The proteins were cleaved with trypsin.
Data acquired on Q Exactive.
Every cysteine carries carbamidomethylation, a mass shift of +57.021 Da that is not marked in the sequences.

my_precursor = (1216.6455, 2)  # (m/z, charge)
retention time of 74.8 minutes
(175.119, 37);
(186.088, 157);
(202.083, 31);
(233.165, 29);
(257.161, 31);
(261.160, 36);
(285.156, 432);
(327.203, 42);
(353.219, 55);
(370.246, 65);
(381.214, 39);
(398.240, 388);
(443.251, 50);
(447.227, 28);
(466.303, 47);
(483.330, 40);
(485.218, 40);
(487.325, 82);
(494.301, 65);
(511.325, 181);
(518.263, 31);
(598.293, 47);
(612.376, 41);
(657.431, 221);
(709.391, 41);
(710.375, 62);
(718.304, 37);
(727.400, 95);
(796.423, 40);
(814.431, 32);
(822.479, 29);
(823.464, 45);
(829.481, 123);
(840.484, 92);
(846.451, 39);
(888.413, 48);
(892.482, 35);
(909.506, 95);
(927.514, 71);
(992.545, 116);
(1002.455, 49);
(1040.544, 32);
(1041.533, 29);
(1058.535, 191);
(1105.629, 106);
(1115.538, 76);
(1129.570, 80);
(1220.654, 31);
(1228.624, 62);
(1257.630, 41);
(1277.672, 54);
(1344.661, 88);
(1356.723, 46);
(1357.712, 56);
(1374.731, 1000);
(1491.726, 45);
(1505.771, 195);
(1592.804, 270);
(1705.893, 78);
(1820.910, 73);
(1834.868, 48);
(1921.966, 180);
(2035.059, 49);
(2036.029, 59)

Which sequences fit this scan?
{"ANVLITDLSMPGDIYGDGINLIK": "confident, 99%"}

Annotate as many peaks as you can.
y4 487.325
y6 657.431
y8 829.481
y9 992.545
y10 1105.629
y11 1220.654
y12 1277.672
y13 1374.731
y14 1505.771
y15 1592.804
y16 1705.893
y17 1820.910
y18 1921.966
y19 2035.059
b2 186.088
b3 285.156
b4 398.240
b5 511.325
b6 612.376
b7 727.400
b8 840.484
b9 927.514
y13-H2O 1356.723
y13-NH3 1357.712
b4-NH3 381.214
b5-NH3 494.301
b7-H2O 709.391
b7-NH3 710.375
b8-H2O 822.479
b8-NH3 823.464
b9-H2O 909.506
b10-H2O 1040.544
b10-NH3 1041.533
a3 257.161
a4 370.246
a5 483.330
internal NVL 327.203
internal LITD 443.251

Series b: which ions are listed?
b2, b3, b4, b5, b6, b7, b8 and b9.

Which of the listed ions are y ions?
y4, y6, y8, y9, y10, y11, y12, y13, y14, y15, y16, y17, y18 and y19.

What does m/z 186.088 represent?
The signal at m/z 186.088 is annotated b2: the first 2 residues (AN), charge 1+.

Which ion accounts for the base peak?
The signal at m/z 1374.731 is annotated y13: the last 13 residues (PGDIYGDGINLIK), charge 1+.